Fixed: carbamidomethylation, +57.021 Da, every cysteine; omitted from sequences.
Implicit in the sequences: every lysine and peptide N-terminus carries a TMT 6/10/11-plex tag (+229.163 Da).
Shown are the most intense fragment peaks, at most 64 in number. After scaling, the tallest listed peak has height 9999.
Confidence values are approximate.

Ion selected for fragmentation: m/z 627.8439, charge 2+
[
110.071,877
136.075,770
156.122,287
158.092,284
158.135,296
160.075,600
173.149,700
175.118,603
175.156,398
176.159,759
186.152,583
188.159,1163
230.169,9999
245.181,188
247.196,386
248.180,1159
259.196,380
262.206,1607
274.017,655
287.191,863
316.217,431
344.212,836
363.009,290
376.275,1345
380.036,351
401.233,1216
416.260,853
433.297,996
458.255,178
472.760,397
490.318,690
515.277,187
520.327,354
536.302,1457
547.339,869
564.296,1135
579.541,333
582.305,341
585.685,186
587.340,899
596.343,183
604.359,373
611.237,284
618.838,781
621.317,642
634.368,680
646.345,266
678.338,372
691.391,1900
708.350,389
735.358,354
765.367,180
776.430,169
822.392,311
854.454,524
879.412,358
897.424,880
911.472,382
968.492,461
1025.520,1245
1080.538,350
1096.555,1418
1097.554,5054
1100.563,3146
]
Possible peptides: {"NGYGSGNK": 0.45, "NYGGSGNK": 0.30}
Neutral mass: 1253.673 Da
Explained peaks for the first candidate: immonium Y (136.075) | tag ion (230.169) | a1 (316.217) | b1 (344.212) | y1 (376.275) | b2 (401.233) | y2 (490.318) | a3 (536.302) | y3 (547.339) | b3 (564.296) | parent-H2O^2 (618.838) | b4 (621.317) | y4 (634.368) | y5 (691.391) | b5 (708.350) | b6 (765.367) | y6 (854.454) | b7 (879.412) | y7 (911.472)

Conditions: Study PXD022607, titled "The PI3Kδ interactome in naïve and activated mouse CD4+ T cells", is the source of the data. Sample origin: Mus musculus. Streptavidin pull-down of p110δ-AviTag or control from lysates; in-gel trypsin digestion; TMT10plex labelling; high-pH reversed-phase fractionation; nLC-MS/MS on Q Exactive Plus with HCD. Conditions of this sample: material: CD4+ T cell blasts; extract: streptavidin affinity purification; mixed: p110δ-AviTag vs control pull-down, unstimulated vs TCR-stimulated. Digestion was done with trypsin. Data were collected with HCD fragmentation on Q Exactive Plus.